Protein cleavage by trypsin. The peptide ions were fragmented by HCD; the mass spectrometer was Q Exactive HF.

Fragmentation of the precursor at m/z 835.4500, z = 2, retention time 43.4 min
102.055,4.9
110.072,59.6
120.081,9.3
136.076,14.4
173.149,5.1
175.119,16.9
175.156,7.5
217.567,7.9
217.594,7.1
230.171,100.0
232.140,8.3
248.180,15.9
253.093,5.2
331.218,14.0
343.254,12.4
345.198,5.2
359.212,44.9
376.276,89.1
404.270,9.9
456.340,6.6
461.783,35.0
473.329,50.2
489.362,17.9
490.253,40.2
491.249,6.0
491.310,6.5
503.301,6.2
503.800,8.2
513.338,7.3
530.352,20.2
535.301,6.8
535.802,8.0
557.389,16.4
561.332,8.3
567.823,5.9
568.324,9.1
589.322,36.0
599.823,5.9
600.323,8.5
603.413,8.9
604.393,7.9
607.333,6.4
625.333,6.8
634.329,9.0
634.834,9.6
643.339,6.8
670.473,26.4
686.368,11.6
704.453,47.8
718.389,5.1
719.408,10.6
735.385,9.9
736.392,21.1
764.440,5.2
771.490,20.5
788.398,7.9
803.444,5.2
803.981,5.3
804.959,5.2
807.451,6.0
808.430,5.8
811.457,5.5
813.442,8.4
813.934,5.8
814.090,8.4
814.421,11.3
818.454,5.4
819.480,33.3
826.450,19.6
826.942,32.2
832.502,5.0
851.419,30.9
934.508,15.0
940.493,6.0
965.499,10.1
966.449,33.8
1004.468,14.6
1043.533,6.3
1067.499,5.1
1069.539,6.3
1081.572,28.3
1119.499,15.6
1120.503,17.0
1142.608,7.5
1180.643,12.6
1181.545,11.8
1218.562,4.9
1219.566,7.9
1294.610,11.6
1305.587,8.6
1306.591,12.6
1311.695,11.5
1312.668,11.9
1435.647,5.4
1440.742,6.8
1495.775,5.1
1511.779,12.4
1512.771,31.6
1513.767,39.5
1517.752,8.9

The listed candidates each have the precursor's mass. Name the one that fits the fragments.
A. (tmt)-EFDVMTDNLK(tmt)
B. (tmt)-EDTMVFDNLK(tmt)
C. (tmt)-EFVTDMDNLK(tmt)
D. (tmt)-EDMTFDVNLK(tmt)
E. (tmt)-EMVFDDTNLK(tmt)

Candidate E. Counting the matched b and y ions gives 10 for A, 8 for B, 8 for C, 8 for D and 18 for E.

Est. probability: 99%
Identified fragments: 102.055 is imm. E; 120.081 is imm. F; 230.171 is whole tag; 331.218 is a1; 359.212 is b1; 376.276 is y1; 489.362 is y2; 490.253 is b2; 561.332 is a3; 589.322 is b3; 603.413 is y3; 704.453 is y4; 718.389 is b4-H2O; 736.392 is b4; 819.480 is y5; 826.450 is parent-H2O++; 826.942 is parent-NH3++; 851.419 is b5; 934.508 is y6; 966.449 is b6; 1067.499 is b7; 1081.572 is y7; 1180.643 is y8; 1181.545 is b8; 1294.610 is b9; 1311.695 is y9